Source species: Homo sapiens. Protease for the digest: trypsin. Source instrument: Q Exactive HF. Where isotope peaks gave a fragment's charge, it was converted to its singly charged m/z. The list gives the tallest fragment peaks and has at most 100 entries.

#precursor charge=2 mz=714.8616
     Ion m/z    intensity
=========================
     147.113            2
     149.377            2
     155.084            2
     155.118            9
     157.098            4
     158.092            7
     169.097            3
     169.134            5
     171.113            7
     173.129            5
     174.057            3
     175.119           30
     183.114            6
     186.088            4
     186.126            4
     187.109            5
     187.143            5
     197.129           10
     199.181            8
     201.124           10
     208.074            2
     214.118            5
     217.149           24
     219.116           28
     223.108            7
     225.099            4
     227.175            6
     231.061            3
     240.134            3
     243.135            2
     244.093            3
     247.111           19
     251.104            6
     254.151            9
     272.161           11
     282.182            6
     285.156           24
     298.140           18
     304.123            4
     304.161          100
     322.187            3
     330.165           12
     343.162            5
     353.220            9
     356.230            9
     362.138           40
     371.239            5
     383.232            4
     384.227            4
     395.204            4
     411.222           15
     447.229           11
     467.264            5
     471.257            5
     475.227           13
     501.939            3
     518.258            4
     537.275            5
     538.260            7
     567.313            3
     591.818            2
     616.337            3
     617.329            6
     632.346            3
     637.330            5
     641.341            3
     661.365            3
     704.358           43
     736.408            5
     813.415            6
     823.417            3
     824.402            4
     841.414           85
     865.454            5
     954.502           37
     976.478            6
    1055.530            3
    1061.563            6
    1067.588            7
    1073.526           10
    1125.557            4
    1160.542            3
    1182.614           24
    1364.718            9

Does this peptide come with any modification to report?
The answer is yes: oxidation on M1.

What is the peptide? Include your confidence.
M[Oxidation]VDIIHSVVDER
Probability correct: 99%
Other contenders: n/a

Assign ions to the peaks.
y_1-17 = 158.092; int. SV-18 = 169.097; y_1 = 175.119; b_2-64 = 183.114; int. SV = 187.109; int. II-28 = 199.181; a_2 = 219.116; int. HS = 225.099; int. II = 227.175; b_2 = 247.111; b_3-64 = 298.140; y_2 = 304.161; b_3 = 362.138; b_4-64 = 411.222; b_8-18^2 = 447.229; b_4 = 475.227; y_4 = 518.258; y_10^2 = 591.818; y_5 = 617.329; y_11-18^2 = 632.346; y_11^2 = 641.341; b_6-64 = 661.365; y_6 = 704.358; y_7-18 = 823.417; y_7-17 = 824.402; y_7 = 841.414; y_8 = 954.502; b_10-64 = 1061.563; y_9 = 1067.588; b_10 = 1125.557; y_10 = 1182.614

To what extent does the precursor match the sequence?
The mass error is +0.5 ppm, as the calculated m/z is 714.8612.

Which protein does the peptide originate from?
Propionyl-CoA carboxylase beta chain, mitochondrial (PCCB, P05166), residues 316 to 327.